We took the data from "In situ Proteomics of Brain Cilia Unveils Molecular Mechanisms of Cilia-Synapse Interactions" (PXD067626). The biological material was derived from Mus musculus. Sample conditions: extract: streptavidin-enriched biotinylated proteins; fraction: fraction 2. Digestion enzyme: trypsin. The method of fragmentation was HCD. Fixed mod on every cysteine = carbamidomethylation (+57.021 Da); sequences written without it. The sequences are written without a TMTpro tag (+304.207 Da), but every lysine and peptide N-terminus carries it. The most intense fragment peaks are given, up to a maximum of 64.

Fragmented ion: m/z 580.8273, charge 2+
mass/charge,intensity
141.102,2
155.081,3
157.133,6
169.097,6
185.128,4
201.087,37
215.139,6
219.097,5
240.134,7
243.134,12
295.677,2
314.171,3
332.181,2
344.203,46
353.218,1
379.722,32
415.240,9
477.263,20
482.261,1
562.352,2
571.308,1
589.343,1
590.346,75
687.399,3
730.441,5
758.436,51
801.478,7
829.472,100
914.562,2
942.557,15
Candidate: GDLPAALEA, almost certain
Modifications: only the fixed ones; Elemental formula: C45[13C]7H86N10[15N]2O17; Monoisotopic mass: 1159.6409 Da; Bond coverage: 6 of 8; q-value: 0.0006; Taxon: Mus musculus; Termini: one end was not made by the enzyme
Interpreted peaks: 141.10 int. PA-CO, 157.13 int. AL-CO, 169.10 int. PA, 185.13 int. AL, 201.09 y2-H2O+, 215.14 int. LE-CO, 219.10 y2+, 240.13 int. PAA, 243.13 int. LE, 314.17 y3-H2O+, 332.18 y3+, 353.22 int. LPAA, 477.26 b2+, 482.26 int. PAALE, 562.35 a3+, 571.31 y6+, 590.35 b3+, 687.40 b4+, 730.44 a5+, 758.44 b5+, 801.48 a6+, 829.47 b6+, 914.56 a7+, 942.56 b7+